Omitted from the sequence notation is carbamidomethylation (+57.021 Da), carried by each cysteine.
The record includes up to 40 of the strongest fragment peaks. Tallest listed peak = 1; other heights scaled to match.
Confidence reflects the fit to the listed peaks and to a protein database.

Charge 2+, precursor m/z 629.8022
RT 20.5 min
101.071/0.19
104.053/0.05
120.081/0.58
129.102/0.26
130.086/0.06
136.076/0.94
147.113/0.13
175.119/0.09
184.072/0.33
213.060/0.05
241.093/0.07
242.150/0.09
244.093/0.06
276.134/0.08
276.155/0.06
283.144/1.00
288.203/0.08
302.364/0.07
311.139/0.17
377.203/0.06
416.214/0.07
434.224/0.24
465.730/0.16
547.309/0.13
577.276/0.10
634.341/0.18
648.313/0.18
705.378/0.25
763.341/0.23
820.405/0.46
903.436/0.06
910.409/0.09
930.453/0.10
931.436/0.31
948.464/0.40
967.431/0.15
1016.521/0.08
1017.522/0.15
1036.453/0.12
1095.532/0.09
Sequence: YFQDASLGTEK
Confidence: confident
Calculated monoisotopic mass: 1257.5877 Da
Backbone bonds with an ion: 10 of 10
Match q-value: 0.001
Fragment matches:
101.071/0.19 <Q immonium>
104.053/0.05 <n/a>
120.081/0.58 <F immonium>
129.102/0.26 <y1-H2O>
130.086/0.06 <y1-NH3>
136.076/0.94 <Y immonium>
147.113/0.13 <y1>
175.119/0.09 <n/a>
184.072/0.33 <n/a>
213.060/0.05 <n/a>
241.093/0.07 <n/a>
242.150/0.09 <n/a>
244.093/0.06 <QD internal>
276.134/0.08 <FQ internal>
276.155/0.06 <y2>
283.144/1.00 <a2>
288.203/0.08 <n/a>
302.364/0.07 <n/a>
311.139/0.17 <b2>
377.203/0.06 <y3>
416.214/0.07 <y4-H2O>
434.224/0.24 <y4>
465.730/0.16 <y9-H2O++>
547.309/0.13 <y5>
577.276/0.10 <n/a>
634.341/0.18 <y6>
648.313/0.18 <n/a>
705.378/0.25 <y7>
763.341/0.23 <n/a>
820.405/0.46 <y8>
903.436/0.06 <n/a>
910.409/0.09 <n/a>
930.453/0.10 <y9-H2O>
931.436/0.31 <y9-NH3>
948.464/0.40 <y9>
967.431/0.15 <n/a>
1016.521/0.08 <n/a>
1017.522/0.15 <n/a>
1036.453/0.12 <n/a>
1095.532/0.09 <y10>

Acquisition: The material is from Legionella pneumophila. The protein sample was treated with trypsin for digestion. The fragmentation method was HCD, and the measurements were made on Q Exactive.